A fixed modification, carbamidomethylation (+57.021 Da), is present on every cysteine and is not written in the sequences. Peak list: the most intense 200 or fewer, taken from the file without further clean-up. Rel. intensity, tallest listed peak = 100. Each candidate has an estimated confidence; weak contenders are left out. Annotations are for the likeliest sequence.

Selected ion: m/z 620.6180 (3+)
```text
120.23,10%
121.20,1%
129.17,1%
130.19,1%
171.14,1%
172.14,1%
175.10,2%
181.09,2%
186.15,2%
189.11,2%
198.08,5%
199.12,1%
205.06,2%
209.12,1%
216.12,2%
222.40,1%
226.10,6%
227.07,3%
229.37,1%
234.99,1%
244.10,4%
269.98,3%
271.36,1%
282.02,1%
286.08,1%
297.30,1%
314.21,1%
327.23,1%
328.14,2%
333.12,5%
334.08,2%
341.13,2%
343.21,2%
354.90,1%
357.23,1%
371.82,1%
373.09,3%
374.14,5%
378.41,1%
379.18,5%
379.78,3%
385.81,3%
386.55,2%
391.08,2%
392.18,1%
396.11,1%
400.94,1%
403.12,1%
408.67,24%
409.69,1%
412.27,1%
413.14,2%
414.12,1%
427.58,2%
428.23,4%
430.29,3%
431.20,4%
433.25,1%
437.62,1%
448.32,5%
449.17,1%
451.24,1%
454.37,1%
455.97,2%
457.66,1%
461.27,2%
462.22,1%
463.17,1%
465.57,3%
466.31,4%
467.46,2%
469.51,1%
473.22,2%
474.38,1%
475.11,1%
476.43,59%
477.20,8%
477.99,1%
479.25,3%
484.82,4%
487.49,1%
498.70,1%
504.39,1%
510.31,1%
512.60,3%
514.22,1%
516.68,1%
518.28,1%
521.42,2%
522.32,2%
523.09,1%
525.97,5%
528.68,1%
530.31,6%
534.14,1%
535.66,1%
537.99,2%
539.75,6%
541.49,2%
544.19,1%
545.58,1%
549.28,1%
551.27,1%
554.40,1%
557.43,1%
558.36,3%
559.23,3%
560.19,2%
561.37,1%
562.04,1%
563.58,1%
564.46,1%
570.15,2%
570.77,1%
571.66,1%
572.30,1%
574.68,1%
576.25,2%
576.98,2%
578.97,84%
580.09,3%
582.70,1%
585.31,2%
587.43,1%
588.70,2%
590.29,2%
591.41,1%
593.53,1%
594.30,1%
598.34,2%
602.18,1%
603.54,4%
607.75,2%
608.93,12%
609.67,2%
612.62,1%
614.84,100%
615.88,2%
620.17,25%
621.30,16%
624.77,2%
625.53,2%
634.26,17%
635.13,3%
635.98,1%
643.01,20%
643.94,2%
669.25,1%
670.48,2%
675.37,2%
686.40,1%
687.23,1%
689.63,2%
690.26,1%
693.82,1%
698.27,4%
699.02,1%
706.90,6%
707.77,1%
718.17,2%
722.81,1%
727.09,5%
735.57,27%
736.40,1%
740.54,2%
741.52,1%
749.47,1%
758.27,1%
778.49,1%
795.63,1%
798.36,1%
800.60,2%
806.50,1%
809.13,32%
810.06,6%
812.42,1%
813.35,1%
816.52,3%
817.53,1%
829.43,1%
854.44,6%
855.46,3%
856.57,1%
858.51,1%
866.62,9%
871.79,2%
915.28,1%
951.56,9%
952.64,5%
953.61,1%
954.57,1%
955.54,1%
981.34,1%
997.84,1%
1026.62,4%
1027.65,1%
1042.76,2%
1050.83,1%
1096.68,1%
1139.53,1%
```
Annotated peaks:
- 120.23: imm F
- 226.10: b2-H2O
- 244.10: b2
- 374.14: b3-NH3
- 408.67: y7^2
- 431.20: b4-NH3
- 448.32: b4
- 449.17: b4+i
- 466.31: y8^2
- 530.31: y9^2
- 559.23: b5-NH3
- 578.97: y10^2
- 614.84: parent-H2O^3
- 634.26: y11-NH3^2 or y11-H2O^2
- 643.01: y11^2
- 706.90: y12^2
- 735.57: y13^2
- 809.13: y14^2
- 816.52: y7
- 817.53: y7+i
- 866.62: y15^2
Interpretation: QDFGQQPQDGRENQGR, 0.99
PTMs: none; Formula: C74H114N28O29; Bond coverage: 9 of 15; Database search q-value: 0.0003

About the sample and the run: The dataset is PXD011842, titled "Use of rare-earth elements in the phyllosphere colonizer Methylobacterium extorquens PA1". Sample origin: Methylorubrum extorquens PA1. Sample details: strain: PA1; material: bacterial cells. Digestion protease: trypsin. Acquired on Orbitrap Fusion with HCD. Fragments were measured at unit resolution, so match them within 0.5 m/z.